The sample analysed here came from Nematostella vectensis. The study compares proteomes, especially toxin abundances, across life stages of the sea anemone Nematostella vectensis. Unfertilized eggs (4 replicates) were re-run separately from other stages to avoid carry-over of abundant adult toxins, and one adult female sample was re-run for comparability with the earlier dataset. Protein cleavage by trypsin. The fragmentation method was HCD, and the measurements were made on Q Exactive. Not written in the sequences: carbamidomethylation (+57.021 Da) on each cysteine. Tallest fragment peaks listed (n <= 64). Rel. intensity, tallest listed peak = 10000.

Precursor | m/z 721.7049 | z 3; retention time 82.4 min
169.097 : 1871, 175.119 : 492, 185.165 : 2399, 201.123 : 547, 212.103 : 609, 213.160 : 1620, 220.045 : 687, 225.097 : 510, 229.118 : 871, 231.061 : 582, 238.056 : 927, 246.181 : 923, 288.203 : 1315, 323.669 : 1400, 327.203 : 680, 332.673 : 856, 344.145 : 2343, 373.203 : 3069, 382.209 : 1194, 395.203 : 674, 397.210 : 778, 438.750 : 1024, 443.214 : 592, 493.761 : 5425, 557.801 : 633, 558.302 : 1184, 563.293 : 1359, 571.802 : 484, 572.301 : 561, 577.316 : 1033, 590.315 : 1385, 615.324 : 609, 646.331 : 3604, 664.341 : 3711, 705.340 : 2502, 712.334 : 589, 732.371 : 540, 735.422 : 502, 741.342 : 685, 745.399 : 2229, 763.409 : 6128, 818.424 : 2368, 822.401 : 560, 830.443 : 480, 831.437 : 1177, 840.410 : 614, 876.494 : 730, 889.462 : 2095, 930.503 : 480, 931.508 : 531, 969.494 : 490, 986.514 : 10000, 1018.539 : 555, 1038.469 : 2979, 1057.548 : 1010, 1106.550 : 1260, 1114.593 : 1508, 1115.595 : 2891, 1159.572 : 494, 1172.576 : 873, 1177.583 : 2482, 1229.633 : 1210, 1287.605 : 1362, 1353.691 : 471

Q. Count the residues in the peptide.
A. It has 21 residues.

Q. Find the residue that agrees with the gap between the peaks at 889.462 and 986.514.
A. Gap of 97.052 observed, consistent with residue mass 97.053 for proline (P).

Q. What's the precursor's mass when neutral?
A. The neutral mass is 2162.093 Da, from (m/z − 1.00728) × 3.

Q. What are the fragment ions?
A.
986.51	y9
763.41	b8
493.76	y9 2+
664.34	b7
646.33	b7-H2O
373.20	b8-H2O 2+
705.34	y6
1177.58	b12
185.17	int(VI-CO)
818.42	y7
344.15	int(IDD)
745.40	b8-H2O
889.46	y8
169.10	int(PA)
213.16	int(VI)
323.67	b7-H2O 2+
590.32	y5
1287.61	y12
563.29	b6
1106.55	b11
382.21	b8 2+
438.75	b9 2+
1057.55	y10
246.18	y2
1172.58	y11
229.12	int(ID)
332.67	b7 2+
397.21	int(PAID)
876.49	b9
395.20	b4
443.21	int(VIDD)
231.06	int(DD)
572.30	y5-H2O
201.12	int(SL)
225.10	b2
1159.57	b12-H2O
969.49	y9-NH3

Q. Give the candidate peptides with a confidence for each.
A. {"HSLGPATVIDDAPAIDNTEVK": 0.99}

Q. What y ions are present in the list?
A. y2, y5, y6, y7, y8, y9, y10, y11 and y12.

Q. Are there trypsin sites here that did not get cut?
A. No missed cleavages.

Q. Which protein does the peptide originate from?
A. transketolase (NEMVEDRAFT_v1g162417, A7RT86), residues 286 to 306.